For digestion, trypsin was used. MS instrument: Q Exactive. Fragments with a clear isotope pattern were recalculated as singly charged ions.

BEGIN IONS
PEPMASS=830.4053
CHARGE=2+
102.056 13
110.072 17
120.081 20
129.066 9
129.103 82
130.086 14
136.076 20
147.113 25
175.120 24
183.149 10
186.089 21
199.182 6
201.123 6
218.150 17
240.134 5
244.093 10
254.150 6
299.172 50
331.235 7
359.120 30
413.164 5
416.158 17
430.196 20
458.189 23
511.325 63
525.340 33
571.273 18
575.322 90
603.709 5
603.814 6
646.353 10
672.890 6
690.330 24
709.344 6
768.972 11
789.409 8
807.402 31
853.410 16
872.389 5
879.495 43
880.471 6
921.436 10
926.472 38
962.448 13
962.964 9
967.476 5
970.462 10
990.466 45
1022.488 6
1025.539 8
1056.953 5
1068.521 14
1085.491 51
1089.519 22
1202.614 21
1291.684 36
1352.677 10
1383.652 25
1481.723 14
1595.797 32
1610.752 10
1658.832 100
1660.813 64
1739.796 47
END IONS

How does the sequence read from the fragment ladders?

The 2+ precursor ion, m/z 830.4053, has neutral mass 1658.796 Da.

y fragments, read from the C-terminus, starting with one water and one proton (19.018):
y1 147.113: +128.095 = K
y2 218.150: +71.037 = A
y3 331.235: +113.085 = L/I
y5 575.322: +244.087 = a gap that could be D + E, or M(+15.99) + P
y7 853.410: +278.088 = a gap that could be D + Y, or M + M(+15.99)
y8 990.466: +137.056 = H
y10 1202.614: +212.148 = a gap that could be L/I + V
Gap between the last y ion and the whole peptide (MH+): 457.19 = a stretch of undetermined residues

b series, N-terminal end first, starting from the mass of a proton (1.007):
b? 129.066: +128.059 = a gap that could be Q, or A + G
b? 244.093: +115.027 = D
b? 359.120: +115.027 = D
b? 458.189: +99.069 = V
b? 571.273: +113.084 = L/I
b? 807.402: +236.129 = a gap that could be H + V
b? 970.462: +163.060 = Y
b? 1085.491: +115.029 = D

Joining the ladders at b 571.273 and y 990.466: 99.07 = V

What the steps support is <gap 128.059>DDVLVHYD<gap 244.087>LAK; they leave the rest open. Leu and Ile weigh the same, so both are written L.

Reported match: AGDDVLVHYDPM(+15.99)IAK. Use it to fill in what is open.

- AG: calculated 128.059, observed 128.059
- PM(+15.99): calculated 244.088, observed 244.087
Total: 1658.797 Da calculated, 1658.796 Da from the precursor.

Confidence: firm
What each peak is: {"147.113": "y1", "218.150": "y2", "331.235": "y3", "575.322": "y5", "853.410": "y7", "990.466": "y8", "1202.614": "y10", "129.066": "b2", "244.093": "b3", "359.120": "b4", "458.189": "b5", "571.273": "b6", "807.402": "b8", "970.462": "b9", "1085.491": "b10", "129.103": "y1-18", "130.086": "y1-17", "201.123": "y2-17", "511.325": "y5-64", "789.409": "y7-64", "926.472": "y8-64", "1025.539": "y9-64", "430.196": "a5", "416.158": "HYD internal", "110.072": "immonium H", "136.076": "immonium Y"}